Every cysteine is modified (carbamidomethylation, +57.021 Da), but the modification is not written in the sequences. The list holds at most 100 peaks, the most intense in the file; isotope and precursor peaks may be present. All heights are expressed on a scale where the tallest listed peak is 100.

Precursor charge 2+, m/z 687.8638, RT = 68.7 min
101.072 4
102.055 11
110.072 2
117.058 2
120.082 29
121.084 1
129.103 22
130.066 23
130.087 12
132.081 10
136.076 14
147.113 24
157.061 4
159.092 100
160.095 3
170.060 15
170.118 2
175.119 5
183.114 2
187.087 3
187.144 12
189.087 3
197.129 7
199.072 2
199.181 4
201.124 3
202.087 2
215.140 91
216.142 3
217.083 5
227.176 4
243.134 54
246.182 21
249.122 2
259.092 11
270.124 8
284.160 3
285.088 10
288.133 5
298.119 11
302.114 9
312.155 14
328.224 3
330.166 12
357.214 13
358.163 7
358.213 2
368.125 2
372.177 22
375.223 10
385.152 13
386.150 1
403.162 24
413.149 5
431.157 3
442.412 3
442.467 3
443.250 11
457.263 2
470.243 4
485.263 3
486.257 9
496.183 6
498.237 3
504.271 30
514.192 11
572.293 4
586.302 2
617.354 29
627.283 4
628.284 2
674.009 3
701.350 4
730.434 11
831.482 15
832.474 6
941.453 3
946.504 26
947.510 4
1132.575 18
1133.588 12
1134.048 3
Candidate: IEWDTIIEEVK (confidence 99%)
Formula: C63H99N13O21 | Precursor error: +3.8 ppm | Intensity explained: 74% | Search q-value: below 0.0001 | Neutral mass: 1373.713 Da
Assignments:
ion	m/z
immonium E	102.06
y1-H2O	129.10
y1-NH3	130.09
y1	147.11
immonium W	159.09
immonium W 13C	160.10
int(DT-CO)	189.09
int(DT-H2O)	199.07
int(II-CO)	199.18
a2	215.14
a2 13C	216.14
int(DT)	217.08
int(II)	227.18
b2	243.13
y2	246.18
int(EE)	259.09
int(WD)	302.11
int(DTI-H2O)	312.16
int(TII)	328.22
int(DTI)	330.17
y3-H2O	357.21
int(EEV)	358.16
int(IEE)	372.18
y3	375.22
int(WDT-H2O)	385.15
int(WDT)	403.16
int(EWD-H2O)	413.15
int(EWD)	431.16
int(DTII)	443.25
int(TIIE)	457.26
int(IIEE)	485.26
y4-H2O	486.26
y4	504.27
y5	617.35
b5-H2O	627.28
b5-H2O 13C	628.28
y6	730.43
y7	831.48
y8	946.50
y8 13C	947.51
y9	1132.58
y9 13C	1133.59

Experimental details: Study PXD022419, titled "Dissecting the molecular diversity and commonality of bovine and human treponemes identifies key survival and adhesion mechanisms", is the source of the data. Recorded for this sample: material: cell pellet. The protease here was trypsin. Acquisition was done on Q Exactive.